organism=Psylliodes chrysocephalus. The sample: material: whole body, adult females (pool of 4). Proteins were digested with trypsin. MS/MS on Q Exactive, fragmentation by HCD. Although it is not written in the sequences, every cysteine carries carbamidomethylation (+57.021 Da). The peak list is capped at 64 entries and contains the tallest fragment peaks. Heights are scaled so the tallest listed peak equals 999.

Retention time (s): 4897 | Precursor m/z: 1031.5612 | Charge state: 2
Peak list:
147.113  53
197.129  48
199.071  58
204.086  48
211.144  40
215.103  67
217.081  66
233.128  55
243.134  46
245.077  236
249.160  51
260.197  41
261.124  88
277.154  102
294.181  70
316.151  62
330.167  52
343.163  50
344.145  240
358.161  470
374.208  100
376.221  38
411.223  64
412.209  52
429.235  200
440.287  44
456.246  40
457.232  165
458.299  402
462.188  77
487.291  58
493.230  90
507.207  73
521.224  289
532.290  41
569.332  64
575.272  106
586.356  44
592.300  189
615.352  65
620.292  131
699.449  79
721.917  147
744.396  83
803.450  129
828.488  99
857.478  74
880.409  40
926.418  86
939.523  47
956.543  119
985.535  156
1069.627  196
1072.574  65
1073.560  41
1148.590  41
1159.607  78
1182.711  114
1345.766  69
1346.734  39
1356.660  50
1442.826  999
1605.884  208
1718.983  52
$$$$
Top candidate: VN(deam)EIYPYLLQELQPTLK - 0.98
Modifications: deamidation on N2 | Elemental formula: C97H152N20O29 | Calculated monoisotopic mass: 2061.1034 Da | Precursor mass error: +2.2 ppm | Intensity explained: 77% | Taxon: Psylliodes chrysocephalus
Marked peaks: 147.113 is y1, 260.197 is y2, 458.299 is y4, 586.356 is y5, 828.488 is y7, 956.543 is y8, 1069.627 is y9, 1182.711 is y10, 1345.766 is y11, 1442.826 is y12, 721.917 is y12^2, 1605.884 is y13, 803.450 is y13^2, 1718.983 is y14, 215.103 is b2, 344.145 is b3, 457.232 is b4, 620.292 is b5, 880.409 is b7, 440.287 is y4-H2O, 569.332 is y5-NH3, 939.523 is y8-NH3, 316.151 is a3, 429.235 is a4, 592.300 is a5, 217.081 is int(N(deam)E-CO), 233.128 is int(YP-CO), 243.134 is int(EI), 245.077 is int(N(deam)E), 249.160 is int(IY-CO), 261.124 is int(YP), 277.154 is int(IY), 358.161 is int(N(deam)EI), 374.208 is int(IYP), 487.291 is int(PYLL), 521.224 is int(N(deam)EIY), 615.352 is int(PYLLQ), 744.396 is int(PYLLQE)